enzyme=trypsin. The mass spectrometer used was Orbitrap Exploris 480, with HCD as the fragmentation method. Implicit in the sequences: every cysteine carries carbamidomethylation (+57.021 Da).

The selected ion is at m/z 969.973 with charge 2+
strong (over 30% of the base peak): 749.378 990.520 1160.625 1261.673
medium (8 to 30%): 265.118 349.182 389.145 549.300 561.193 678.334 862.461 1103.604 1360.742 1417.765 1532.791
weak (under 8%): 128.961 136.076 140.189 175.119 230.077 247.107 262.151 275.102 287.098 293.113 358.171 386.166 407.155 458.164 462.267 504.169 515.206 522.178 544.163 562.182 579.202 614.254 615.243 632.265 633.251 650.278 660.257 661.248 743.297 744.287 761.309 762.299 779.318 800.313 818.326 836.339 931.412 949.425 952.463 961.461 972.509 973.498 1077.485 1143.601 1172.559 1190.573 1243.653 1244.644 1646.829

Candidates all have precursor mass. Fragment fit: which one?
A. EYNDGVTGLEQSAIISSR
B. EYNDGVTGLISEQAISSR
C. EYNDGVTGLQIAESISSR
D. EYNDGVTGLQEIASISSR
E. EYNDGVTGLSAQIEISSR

Option C: EYNDGVTGLQIAESISSR.

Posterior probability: 99%
Peak identities:
136.076	imm(Y)
175.119	y1
230.077	ND internal
262.151	y2
265.118	a2
275.102	b2-H2O
287.098	NDG internal
293.113	b2
349.182	y3
386.166	NDGV internal
389.145	b3-H2O
407.155	b3
462.267	y4
504.169	b4-H2O
522.178	b4
549.300	y5
561.193	b5-H2O
562.182	b5-NH3
579.202	b5
660.257	b6-H2O
661.248	b6-NH3
678.334	y6
749.378	y7
761.309	b7-H2O
762.299	b7-NH3
779.318	b7
818.326	b8-H2O
836.339	b8
862.461	y8
931.412	b9-H2O
949.425	b9
961.461	precursor-NH3²⁺
972.509	y9-H2O
973.498	y9-NH3
990.520	y9
1077.485	b10
1103.604	y10
1143.601	y11-NH3
1160.625	y11
1172.559	b11-H2O
1190.573	b11
1243.653	y12-H2O
1244.644	y12-NH3
1261.673	y12
1360.742	y13
1417.765	y14
1532.791	y15
1646.829	y16